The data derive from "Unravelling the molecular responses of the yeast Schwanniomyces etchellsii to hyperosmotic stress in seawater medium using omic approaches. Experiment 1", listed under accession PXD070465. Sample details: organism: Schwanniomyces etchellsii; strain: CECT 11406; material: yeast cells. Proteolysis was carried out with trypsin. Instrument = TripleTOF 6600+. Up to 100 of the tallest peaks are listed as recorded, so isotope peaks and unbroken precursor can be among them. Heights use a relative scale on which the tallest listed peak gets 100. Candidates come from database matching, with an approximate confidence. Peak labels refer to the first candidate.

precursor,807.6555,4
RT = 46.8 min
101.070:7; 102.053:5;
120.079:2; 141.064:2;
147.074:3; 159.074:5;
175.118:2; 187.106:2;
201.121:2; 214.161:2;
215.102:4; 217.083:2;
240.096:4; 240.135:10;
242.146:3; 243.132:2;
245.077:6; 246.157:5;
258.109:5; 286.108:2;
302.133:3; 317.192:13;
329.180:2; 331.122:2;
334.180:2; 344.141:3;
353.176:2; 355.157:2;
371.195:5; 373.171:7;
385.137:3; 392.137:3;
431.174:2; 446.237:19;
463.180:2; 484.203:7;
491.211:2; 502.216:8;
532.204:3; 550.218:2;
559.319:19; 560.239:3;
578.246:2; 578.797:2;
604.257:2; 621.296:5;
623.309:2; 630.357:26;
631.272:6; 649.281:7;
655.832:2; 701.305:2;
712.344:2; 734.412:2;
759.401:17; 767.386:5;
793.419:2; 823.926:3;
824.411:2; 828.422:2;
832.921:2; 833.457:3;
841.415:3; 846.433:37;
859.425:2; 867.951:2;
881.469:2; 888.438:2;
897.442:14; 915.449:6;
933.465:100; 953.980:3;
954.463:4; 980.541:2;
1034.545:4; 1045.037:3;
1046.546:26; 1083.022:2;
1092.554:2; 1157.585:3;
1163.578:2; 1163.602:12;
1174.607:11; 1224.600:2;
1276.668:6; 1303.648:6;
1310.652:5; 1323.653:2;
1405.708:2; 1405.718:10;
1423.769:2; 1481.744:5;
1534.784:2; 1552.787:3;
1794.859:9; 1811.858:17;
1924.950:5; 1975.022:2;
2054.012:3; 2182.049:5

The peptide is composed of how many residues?
29 residues.

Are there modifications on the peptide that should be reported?
Yes, it has carbamidomethylation on C9.

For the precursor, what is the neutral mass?
The m/z less the proton mass (1.00728), all multiplied by 4, is 3226.593 Da.

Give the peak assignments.
175.118,y1 +R
246.157,y2 +A
317.192,y3 +A
446.237,y4 +E
559.319,y5 +L
630.357,y6 +A
759.401,y7 +E
846.433,y8 +S
933.465,y9 +S
1046.546,y10 +L
1174.607,y11 +Q
1303.648,y12 +E
159.074,b2 +AS
373.171,b4 +VD
502.216,b5 +E
649.281,b6 +F
859.425,b8 +PL
1481.744,b13
1811.858,b16 +SNE
1924.950,b17 +L
2054.012,b18 +E
2182.049,b19 +Q
371.195,y7-H2O^2
828.422,y8-H2O
915.449,y9-H2O
1157.585,y11-NH3
578.797,y11-H2O^2
141.064,b2-H2O
240.135,b3-H2O
355.157,b4-H2O
484.203,b5-H2O
631.272,b6-H2O
841.415,b8-H2O
953.980,b17-H2O^2
954.463,b17-NH3^2
1083.022,b19-NH3^2
187.106,int. SV
215.102,int. VD
217.083,int. SE
240.096,int. EQ-H2O
243.132,int. EL
245.077,int. DE
258.109,int. EQ
302.133,int. SVD
329.180,int. QLS
331.122,int. SNE
491.211,int. VDEF
101.070,imm Q
120.079,imm F

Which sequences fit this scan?
1) ASVDEFPLC[Carbamidomethyl]IHLVSNELEQLSSEALEAAR: very high, 99%